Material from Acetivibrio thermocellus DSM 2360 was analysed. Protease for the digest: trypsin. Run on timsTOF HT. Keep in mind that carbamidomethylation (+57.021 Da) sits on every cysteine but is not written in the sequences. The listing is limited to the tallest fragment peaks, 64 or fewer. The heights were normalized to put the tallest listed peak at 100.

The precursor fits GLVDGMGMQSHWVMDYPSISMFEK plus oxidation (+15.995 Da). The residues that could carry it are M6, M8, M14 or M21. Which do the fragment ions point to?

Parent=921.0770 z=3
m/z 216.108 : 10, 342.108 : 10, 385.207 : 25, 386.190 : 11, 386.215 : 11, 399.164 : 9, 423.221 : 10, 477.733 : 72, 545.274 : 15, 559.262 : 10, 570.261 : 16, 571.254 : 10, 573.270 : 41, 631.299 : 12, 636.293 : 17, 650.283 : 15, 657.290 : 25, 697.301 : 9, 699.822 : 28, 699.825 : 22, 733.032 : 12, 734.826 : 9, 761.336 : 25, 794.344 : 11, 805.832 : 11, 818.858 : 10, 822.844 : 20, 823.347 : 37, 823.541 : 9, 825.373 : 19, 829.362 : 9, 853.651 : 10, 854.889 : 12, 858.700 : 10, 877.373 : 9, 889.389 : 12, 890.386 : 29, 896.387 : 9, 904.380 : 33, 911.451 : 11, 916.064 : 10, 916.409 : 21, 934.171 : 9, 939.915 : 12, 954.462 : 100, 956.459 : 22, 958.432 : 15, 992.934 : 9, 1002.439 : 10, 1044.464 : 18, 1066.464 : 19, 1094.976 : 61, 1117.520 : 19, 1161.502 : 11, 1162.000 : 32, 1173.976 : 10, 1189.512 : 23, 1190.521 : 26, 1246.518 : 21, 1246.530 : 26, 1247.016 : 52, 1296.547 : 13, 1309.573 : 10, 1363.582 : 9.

The residue carrying it is M21: GLVDGMGMQSHWVMDYPSISM[Oxidation]FEK. Localization to M21 is in line with y_8++ at 477.733, b_16++ at 904.380 and y_8 at 954.462; localization to M14 is not. Agreement with y_8++ at 477.733, b_16++ at 904.380 and y_8 at 954.462 is found for M21 but not for M8. When tested against y_8++ at 477.733, y_8 at 954.462 and y_18++ at 1094.976, the placement at M21 holds and the placement at M6 does not.

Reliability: very strong, 99%
What each peak is: 385.207 [b_4], 423.221 [y_3], 477.733 [y_8++], 545.274 [a_6], 559.262 [y_9++], 570.261 [y_4], 573.270 [b_6], 650.283 [b_12++], 657.290 [y_5], 699.822 [b_13++], 761.336 [b_8], 822.844 [b_15++], 823.347 [b_15++ iso1], 889.389 [b_9], 904.380 [b_16++], 954.462 [y_8], 1066.464 [y_17++], 1094.976 [y_18++], 1117.520 [y_9], 1246.518 [y_21++], 1247.016 [y_21++ iso1], 1363.582 [y_11]